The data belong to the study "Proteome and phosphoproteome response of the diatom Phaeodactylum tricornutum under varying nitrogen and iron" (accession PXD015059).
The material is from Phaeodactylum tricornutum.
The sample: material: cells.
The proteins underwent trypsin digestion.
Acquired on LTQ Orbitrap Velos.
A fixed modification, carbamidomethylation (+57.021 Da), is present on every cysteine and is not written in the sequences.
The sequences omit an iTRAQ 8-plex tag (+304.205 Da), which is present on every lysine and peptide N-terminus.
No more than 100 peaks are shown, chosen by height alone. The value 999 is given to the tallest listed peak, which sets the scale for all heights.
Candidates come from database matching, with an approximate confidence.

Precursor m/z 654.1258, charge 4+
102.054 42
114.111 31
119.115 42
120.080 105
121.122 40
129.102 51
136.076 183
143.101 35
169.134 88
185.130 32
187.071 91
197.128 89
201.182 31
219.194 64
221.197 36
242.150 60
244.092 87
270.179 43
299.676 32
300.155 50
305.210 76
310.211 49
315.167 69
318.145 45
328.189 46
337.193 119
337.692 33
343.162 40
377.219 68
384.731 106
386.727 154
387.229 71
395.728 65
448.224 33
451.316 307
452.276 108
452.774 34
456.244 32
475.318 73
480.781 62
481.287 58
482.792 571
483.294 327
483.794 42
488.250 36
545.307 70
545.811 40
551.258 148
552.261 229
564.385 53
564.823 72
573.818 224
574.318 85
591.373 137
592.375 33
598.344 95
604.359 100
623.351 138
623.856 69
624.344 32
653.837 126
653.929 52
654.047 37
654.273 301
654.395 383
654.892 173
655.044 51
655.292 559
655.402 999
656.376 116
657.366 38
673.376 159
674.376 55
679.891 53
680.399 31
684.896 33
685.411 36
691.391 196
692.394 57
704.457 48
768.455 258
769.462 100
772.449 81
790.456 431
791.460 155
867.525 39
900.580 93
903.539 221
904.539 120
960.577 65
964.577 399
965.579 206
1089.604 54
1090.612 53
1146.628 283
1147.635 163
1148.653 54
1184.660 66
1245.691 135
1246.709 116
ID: GIESVLGQ[Deamidated]GVIAGYPVLGM[Oxidation]K [secure]
Modified residues: deamidation on Q8 and oxidation on M19
Formula: C104[13C]14H197N27[15N]2O34S
Calculated mass: 2612.4709 Da
Mass error: +1.2 ppm
Bond coverage: 15 of 19
Organism: Phaeodactylum tricornutum
Neutral mass: 2612.474 Da
Assigned peaks: 102.054 (E immonium), 114.111 (reporter ion), 119.115 (reporter ion), 121.122 (reporter ion), 136.076 (Y immonium), 169.134 (int. PV-CO), 187.071 (int. GQ[Deamidated]), 197.128 (int. PV), 242.150 (int. IAG), 244.092 (int. GQ[Deamidated]G), 270.179 (int. VLG), 299.676 (y2++), 300.155 (int. LGQ[Deamidated]), 305.210 (whole tag), 310.211 (int. PVL), 318.145 (int. GYP), 328.189 (y3++), 343.162 (int. GQ[Deamidated]GV), 384.731 (y4++), 451.316 (y1), 475.318 (b2), 482.792 (y6++), 483.294 (y6++ isotope), 483.794 (y6++ 2nd isotope), 591.373 (y3-CH4SO), 592.375 (y3-CH4SO isotope), 598.344 (y2), 604.359 (b3), 673.376 (b4-H2O), 674.376 (b4-H2O isotope), 684.896 (y10++), 691.391 (b4), 692.394 (b4 isotope), 704.457 (y4-CH4SO), 768.455 (y4), 769.462 (y4 isotope), 772.449 (b5-H2O), 790.456 (b5), 791.460 (b5 isotope), 867.525 (y5), 900.580 (y6-CH4SO), 903.539 (b6), 904.539 (b6 isotope), 964.577 (y6), 965.579 (y6 isotope), 1089.604 (b8), 1090.612 (b8 isotope), 1146.628 (b9), 1147.635 (b9 isotope), 1184.660 (y8), 1245.691 (b10)